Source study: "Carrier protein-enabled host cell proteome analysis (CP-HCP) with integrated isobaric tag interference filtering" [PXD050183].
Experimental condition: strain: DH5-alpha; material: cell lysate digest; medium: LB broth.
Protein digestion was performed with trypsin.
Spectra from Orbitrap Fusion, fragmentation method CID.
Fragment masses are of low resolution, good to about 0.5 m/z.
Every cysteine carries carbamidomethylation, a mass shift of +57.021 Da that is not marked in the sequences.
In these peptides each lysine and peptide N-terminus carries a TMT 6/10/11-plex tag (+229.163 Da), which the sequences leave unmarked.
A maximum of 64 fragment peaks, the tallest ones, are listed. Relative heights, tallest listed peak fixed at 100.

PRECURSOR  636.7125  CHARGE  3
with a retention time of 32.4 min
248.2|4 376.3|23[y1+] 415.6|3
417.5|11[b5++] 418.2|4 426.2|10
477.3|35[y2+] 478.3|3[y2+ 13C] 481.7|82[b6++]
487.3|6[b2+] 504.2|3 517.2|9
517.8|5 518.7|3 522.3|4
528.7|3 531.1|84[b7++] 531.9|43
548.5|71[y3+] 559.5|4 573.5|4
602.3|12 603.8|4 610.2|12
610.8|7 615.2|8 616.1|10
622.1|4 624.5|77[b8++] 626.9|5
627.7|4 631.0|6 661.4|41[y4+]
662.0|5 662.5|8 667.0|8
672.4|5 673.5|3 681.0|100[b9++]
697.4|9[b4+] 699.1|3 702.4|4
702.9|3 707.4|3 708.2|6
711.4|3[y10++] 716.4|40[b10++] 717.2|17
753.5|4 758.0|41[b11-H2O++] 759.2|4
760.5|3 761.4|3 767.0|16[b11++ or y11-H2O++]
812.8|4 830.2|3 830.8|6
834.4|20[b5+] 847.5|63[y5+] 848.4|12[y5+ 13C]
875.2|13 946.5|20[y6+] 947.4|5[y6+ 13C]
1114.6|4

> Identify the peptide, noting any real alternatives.
1) QEPLHQVWLATK - almost certain, 99%

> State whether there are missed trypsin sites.
No, none.

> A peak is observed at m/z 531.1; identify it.
m/z 531.1 = b7++; the first 7 residues (QEPLHQV), charge 2+.